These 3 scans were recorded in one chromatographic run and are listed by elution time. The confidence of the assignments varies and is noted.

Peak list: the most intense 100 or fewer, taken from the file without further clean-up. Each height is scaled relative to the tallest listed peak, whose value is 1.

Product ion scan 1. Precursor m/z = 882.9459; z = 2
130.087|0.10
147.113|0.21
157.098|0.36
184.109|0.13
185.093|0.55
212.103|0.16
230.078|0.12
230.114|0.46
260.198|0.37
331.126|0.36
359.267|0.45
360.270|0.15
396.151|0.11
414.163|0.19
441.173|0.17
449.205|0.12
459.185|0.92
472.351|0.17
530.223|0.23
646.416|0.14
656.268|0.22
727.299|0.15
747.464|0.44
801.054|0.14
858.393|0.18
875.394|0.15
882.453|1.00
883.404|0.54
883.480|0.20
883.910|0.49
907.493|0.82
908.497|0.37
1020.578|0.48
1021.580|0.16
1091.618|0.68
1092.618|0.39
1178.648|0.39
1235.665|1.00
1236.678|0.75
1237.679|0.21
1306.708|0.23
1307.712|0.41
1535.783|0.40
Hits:
  [Carbamidomethyl]-ATNDAGSALC[Carbamidomethyl]TSSIVIK, probability 0.40
Marked peaks:
  1235.665 y12
  459.185 b4
  907.493 y8
  1236.678 y12 13C
  1091.618 y10
  1020.578 y9
  230.114 b2
  359.267 y3
  747.464 y7
  1535.783 y15
  1092.618 y10 13C
  1178.648 y11
  260.198 y2
  908.497 y8 13C
  331.126 internal TND
  530.223 b5
  1306.708 y13
  656.268 b7-H2O
  147.113 y1
  1237.679 y12 13C2
  858.393 b9
  441.173 b4-H2O
  472.351 y4
  212.103 b2-H2O
  1021.580 y9 13C
  360.270 y3 13C
  727.299 b8-H2O
  646.416 y6
  230.078 internal ND
  130.087 y1-NH3

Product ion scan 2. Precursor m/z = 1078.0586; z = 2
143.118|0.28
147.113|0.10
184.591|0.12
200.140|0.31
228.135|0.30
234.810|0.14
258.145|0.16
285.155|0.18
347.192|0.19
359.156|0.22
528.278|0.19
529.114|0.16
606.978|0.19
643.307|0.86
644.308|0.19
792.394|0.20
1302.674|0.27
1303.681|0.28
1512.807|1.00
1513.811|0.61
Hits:
  [Carbamidomethyl]-LNKDDPIGNINLAMEIAEK, probability 0.35
Marked peaks:
  1512.807 y14
  643.307 b5
  1513.811 y14 13C
  200.140 internal NI-CO
  228.135 internal NI
  143.118 a1
  1303.681 y12 13C
  1302.674 y12
  359.156 internal KDD
  644.308 b5 13C
  528.278 b4
  347.192 y3
  285.155 b2
  258.145 y2-H2O
  147.113 y1

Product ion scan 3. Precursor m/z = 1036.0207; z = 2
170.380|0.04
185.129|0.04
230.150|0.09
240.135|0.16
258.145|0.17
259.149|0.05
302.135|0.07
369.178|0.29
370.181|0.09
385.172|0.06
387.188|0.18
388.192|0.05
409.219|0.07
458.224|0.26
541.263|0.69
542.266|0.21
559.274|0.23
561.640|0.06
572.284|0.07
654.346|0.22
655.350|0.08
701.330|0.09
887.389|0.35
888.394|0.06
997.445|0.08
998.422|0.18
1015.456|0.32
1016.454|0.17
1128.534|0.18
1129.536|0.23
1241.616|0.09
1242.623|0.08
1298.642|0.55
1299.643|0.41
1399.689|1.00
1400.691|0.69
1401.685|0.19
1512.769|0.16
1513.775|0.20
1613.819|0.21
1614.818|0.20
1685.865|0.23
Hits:
  [Carbamidomethyl]-VTEATITGLIQGEEYSFR, probability 0.75
Marked peaks:
  1399.689 y12
  541.263 b5-H2O
  1400.691 y12 13C
  1298.642 y11
  1299.643 y11 13C
  887.389 y7
  1015.456 y8
  369.178 b3-H2O
  458.224 b4
  1129.536 y9 13C
  559.274 b5
  654.346 b6-H2O
  1613.819 y14
  542.266 b5-H2O 13C
  1614.818 y14 13C
  1513.775 y13 13C
  1401.685 y12 13C2
  1128.534 y9
  998.422 y8-NH3
  387.188 b3
  1016.454 y8 13C
  258.145 b2
  240.135 b2-H2O
  1512.769 y13
  701.330 y5
  230.150 a2
  370.181 b3-H2O 13C
  1241.616 y10
  997.445 y8-H2O
  655.350 b6-H2O 13C
  1242.623 y10 13C
  302.135 internal TEA
  572.284 y4
  409.219 y3
  888.394 y7 13C
  388.192 b3 13C
  259.149 b2 13C

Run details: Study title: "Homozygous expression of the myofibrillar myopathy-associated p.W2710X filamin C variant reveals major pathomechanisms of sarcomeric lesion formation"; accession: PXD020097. In terms of species, the sample is from Mus musculus. Sample details: material: soleus muscle fiber sarcoplasm, laser-microdissected; extract: tryptic digest. Protease: trypsin. Mass spectrometer: Q Exactive.